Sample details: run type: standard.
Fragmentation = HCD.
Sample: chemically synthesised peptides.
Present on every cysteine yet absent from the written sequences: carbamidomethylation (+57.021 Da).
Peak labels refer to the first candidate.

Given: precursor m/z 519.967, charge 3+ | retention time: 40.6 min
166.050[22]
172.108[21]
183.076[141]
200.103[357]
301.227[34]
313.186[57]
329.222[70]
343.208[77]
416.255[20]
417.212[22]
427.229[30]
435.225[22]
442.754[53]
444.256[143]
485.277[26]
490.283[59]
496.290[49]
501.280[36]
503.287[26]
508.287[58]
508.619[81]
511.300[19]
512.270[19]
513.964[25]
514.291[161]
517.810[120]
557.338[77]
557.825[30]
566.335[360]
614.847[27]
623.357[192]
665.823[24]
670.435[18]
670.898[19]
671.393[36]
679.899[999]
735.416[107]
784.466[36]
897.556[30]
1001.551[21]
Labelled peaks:
  343.208 y3
  172.108 y3^2
  444.256 y4
  557.338 y5
  784.466 y7
  897.556 y8
  517.810 y9^2
  566.335 y10^2
  623.357 y11^2
  679.899 y12^2
  496.290 y13^3
  200.103 b2
  313.186 b3
  427.229 b4
  1001.551 b9
  501.280 b9^2
  557.825 b10^2
  614.847 y11-NH3^2
  670.898 y12-H2O^2
  735.416 y13-NH3^2
  183.076 b2-NH3
  513.964 precursor-H2O^3
  514.291 precursor-NH3^3
Shortlist:
- AQLNPHLNLLTPAR 0.99
Chemical formula: C69H116N22O19 | Intensity explained: 84% | Order taken from the database: N8-L9, P12-R14